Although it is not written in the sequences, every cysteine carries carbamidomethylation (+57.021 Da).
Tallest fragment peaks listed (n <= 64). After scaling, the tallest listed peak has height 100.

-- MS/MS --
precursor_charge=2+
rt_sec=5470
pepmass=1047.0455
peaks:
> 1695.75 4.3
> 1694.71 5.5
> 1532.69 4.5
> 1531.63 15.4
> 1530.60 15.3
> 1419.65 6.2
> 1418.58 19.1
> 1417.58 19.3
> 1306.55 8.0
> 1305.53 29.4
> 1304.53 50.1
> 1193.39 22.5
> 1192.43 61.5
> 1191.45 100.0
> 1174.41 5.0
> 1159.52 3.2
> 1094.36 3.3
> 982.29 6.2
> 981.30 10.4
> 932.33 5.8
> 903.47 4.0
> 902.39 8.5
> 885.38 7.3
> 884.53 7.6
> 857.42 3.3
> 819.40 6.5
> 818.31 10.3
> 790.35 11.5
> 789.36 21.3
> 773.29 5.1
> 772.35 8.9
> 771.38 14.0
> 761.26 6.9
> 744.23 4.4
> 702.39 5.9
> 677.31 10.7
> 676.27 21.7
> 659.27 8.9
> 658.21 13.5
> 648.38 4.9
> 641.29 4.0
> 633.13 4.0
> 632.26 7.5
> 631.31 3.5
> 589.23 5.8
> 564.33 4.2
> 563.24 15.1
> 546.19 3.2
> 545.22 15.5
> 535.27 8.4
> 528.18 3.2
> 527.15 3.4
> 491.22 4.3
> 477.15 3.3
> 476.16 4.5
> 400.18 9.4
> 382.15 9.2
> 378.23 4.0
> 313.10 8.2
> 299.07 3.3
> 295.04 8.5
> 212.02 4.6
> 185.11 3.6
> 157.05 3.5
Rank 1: SPNTYLILPLYGENEEIK
Confidence: 0.99
Molecular formula: C96H149N21O31 | Calculated mass: 2092.0728 Da | Mass error: +1.7 ppm | Explained intensity: 76% | Bond coverage: 10 of 17 | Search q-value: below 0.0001 | Measured neutral mass: 2092.076 Da
Peak identities: {"632.26": "y5+", "818.31": "y7+ +GE", "981.30": "y8+ +Y", "1191.45": "y10+ +PL", "1304.53": "y11+ +L", "1417.58": "y12+ +I", "1530.60": "y13+ +L", "185.11": "b2+ +SP", "299.07": "b3+ +N", "400.18": "b4+ +T", "563.24": "b5+ +Y", "676.27": "b6+ +L", "789.36": "b7+ +I", "902.39": "b8+ +L", "744.23": "y6-NH3+", "1174.41": "y10-NH3+", "382.15": "b4-H2O+", "545.22": "b5-H2O+", "658.21": "b6-H2O+", "771.38": "b7-H2O+", "884.53": "b8-H2O+", "157.05": "a2+", "535.27": "a5+", "648.38": "a6+", "564.33": "b5+ M+1", "633.13": "y5+ M+1", "677.31": "b6+ M+1", "790.35": "b7+ M+1", "819.40": "y7+ M+1", "903.47": "b8+ M+1", "1192.43": "y10+ M+1", "1305.53": "y11+ M+1", "1418.58": "y12+ M+1", "1531.63": "y13+ M+1"}

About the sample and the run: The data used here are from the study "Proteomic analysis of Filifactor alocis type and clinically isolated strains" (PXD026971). The sample originates from Filifactor alocis. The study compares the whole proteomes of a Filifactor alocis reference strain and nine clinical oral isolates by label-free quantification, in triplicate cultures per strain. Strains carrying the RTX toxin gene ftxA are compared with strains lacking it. Experimental condition: material: cells; medium: fastidious anaerobe agar; time: 3 days; extract: tryptic digest (PreOmics iST). Cleaved with trypsin. MS/MS on Orbitrap Fusion, fragmentation by HCD. Fragments were measured at unit resolution, so match them within 0.5 m/z.